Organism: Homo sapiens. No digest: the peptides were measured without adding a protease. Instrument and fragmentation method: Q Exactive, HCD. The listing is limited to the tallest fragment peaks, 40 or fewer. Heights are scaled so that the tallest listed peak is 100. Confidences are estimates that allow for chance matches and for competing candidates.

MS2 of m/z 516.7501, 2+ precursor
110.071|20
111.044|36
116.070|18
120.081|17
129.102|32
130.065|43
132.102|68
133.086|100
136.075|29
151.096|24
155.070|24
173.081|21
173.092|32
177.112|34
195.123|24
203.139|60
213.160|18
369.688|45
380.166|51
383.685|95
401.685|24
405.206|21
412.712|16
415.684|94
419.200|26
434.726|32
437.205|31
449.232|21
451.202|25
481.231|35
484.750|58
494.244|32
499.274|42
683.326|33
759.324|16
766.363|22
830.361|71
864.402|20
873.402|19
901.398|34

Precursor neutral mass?
The m/z less the proton mass (1.00728), all multiplied by 2, is 1031.486 Da.

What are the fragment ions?
132.102 y1, 203.139 y2, 415.684 b7^2, 449.232 y8-64^2, 451.202 b8^2, 481.231 y8^2, 484.750 p-64^2, 683.326 b6, 759.324 internal-PDRGWM[Oxidation], 766.363 b7-64, 830.361 b7, 864.402 y7, 873.402 a8, 901.398 b8

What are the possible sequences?
APDRGWM[Oxidation]AL (prob. 99%)